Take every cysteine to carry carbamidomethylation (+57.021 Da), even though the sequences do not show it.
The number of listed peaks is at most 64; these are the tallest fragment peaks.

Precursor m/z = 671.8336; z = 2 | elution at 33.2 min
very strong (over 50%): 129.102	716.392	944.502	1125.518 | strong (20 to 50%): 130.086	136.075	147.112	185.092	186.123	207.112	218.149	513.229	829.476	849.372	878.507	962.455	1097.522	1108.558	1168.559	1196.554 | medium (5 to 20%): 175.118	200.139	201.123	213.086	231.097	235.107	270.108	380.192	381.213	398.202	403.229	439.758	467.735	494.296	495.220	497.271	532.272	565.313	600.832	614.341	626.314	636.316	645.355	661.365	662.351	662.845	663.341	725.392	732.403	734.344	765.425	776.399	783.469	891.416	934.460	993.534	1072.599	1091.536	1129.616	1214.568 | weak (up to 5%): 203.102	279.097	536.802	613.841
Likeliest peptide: AYDDIRDLYAK
Match probability: 0.99
Alternatives: none
Mods: none | Elemental formula: C60H91N15O20 | Calculated monoisotopic mass: 1341.6565 Da | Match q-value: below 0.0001 | Protein match: UvrABC system protein A (Fjoh_2429, A5FH69) | Protein positions: 695-705 | Taxon: Flavobacterium johnsoniae | Measured neutral mass: 1341.653 Da | Residues the ladder does not order: none
Explained peaks:
129.102  y(1)-H2O
1125.518  b(9)
136.075  Y immonium
207.112  a(2)
962.455  b(8)
147.112  y(1)
218.149  y(2)
849.372  b(7)
1108.558  y(9)
1196.554  b(10)
130.086  y(1)-NH3
1097.522  a(9)
878.507  y(7)
1168.559  a(10)
439.758  y(7)^2
235.107  b(2)
934.460  a(8)
636.316  y(10)^2
993.534  y(8)
494.296  y(4)
497.271  y(8)^2
381.213  y(3)
200.139  y(2)-H2O
201.123  y(2)-NH3
765.425  y(6)
1091.536  y(9)-NH3
734.344  b(6)
279.097  internal YD

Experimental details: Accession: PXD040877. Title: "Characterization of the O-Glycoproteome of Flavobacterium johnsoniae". Sample source (organism): Flavobacterium johnsoniae UW101. Cleavage enzyme: trypsin. The spectra were recorded on Orbitrap Fusion Lumos.